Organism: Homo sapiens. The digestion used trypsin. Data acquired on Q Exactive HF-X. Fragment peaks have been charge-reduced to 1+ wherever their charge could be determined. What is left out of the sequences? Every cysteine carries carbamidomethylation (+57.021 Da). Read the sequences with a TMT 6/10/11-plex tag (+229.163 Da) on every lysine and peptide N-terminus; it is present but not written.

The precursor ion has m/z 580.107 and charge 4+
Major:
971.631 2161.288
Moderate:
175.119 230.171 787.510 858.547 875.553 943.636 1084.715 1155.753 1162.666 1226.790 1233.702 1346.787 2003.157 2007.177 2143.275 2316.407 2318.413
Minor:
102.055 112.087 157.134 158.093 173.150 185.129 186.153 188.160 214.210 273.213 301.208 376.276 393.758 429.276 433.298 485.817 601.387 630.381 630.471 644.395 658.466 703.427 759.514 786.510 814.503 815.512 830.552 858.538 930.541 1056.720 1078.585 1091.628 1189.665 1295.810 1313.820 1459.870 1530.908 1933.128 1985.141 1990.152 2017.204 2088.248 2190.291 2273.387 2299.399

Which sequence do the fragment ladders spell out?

Precursor at m/z 580.107 and 4+, hence neutral mass 2316.399 Da.

y ladder, starting at 19.018 for water plus a proton, read from the C-terminus:
y1 175.119: +156.101 = R
y? 875.553: +700.434 = unidentified residues
y? 1091.628: +216.075 = a mass that would fit D + T, or E + S
y? 1162.666: +71.038 = A
y? 1233.702: +71.036 = A
y? 1346.787: +113.085 = L/I
y? 1459.870: +113.083 = L/I
y? 1530.908: +71.038 = A
y? 2017.204: +486.296 = a mass that would fit E + K(+229.16)
End of the y ladder to MH+: 300.20 = A with the terminal +229.16

In the b series, reading runs from the N-terminus and begins at a proton (1.007):
b1 301.208: +300.201 = A with the terminal +229.16
b2 658.466: +357.258 = K(+229.16)
b3 787.510: +129.044 = E
b4 858.547: +71.037 = A
b5 971.631: +113.084 = L/I
b6 1084.715: +113.084 = L/I
b7 1155.753: +71.038 = A
b8 1226.790: +71.037 = A
b9 1313.820: +87.030 = S

The complement of y 875.553 lies 129.04 from b 1313.820: E

Putting the steps together: AKEALLAASE[700.434 Da]R. This is not a full sequence. L is written for L/I.

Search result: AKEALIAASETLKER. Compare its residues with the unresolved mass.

The gap of 700.434 is TLK[TMT6plex]E, calculated 700.432.
Calculated mass 2316.399 Da; observed 2316.399 Da.

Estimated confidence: high
Ion assignments: 102.055 = immonium E, 112.087 = immonium R-NH3, 157.134 = internal AL-CO, 158.093 = y1-NH3, 175.119 = y1, 185.129 = internal AL, 230.171 = whole tag, 273.213 = a1, 301.208 = b1, 429.276 = y5-H2O++, 630.471 = a2, 644.395 = y3-NH3, 658.466 = b2, 759.514 = a3, 787.510 = b3, 830.552 = a4, 858.547 = b4, 875.553 = y5, 943.636 = a5, 971.631 = b5, 1056.720 = a6, 1084.715 = b6, 1091.628 = y7, 1155.753 = b7, 1162.666 = y8, 1226.790 = b8, 1233.702 = y9, 1295.810 = b9-H2O, 1313.820 = b9, 1346.787 = y10, 1459.870 = y11, 1530.908 = y12, 2017.204 = y14